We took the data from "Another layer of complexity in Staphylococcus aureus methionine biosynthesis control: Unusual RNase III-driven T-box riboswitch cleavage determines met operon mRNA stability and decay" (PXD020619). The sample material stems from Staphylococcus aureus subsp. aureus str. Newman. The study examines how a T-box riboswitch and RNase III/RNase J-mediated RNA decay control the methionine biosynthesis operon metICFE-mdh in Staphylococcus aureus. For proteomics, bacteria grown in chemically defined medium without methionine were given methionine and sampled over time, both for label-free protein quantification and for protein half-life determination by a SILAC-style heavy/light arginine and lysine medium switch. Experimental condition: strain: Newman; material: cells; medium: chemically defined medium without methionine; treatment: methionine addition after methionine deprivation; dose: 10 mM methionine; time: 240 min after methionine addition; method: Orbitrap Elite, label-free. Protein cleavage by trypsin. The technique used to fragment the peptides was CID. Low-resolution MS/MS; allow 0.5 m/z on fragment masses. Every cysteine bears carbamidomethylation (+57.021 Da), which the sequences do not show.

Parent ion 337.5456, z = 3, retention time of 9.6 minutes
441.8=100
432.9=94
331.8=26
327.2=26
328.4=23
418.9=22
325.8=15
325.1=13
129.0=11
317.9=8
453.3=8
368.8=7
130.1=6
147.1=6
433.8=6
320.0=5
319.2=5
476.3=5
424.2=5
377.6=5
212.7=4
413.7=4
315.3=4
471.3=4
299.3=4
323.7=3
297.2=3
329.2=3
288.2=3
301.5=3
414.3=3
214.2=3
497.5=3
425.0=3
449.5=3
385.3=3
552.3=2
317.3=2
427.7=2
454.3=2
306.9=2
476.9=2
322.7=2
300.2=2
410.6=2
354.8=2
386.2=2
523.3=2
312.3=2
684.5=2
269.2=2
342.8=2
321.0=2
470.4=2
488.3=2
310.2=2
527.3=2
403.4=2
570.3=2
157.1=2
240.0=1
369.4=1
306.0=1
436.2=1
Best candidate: RGLPVRGQK (confidence 99%)
Modified residues: none
Molecular formula: C43H79N17O11
Theoretical neutral mass: 1009.6145 Da
Error: +0.5 ppm
Share of listed intensity explained: 32%
Cleavages seen: 6 of 8
Stretches of unproven order: V5-G7
Fragment matches:
a1 or y1-H2O 129.0
y1 147.1
b4++ 212.7
b2 214.2
b3 327.2
b7++ 368.8
b4 424.2
y8++ 427.7
b8++ 432.9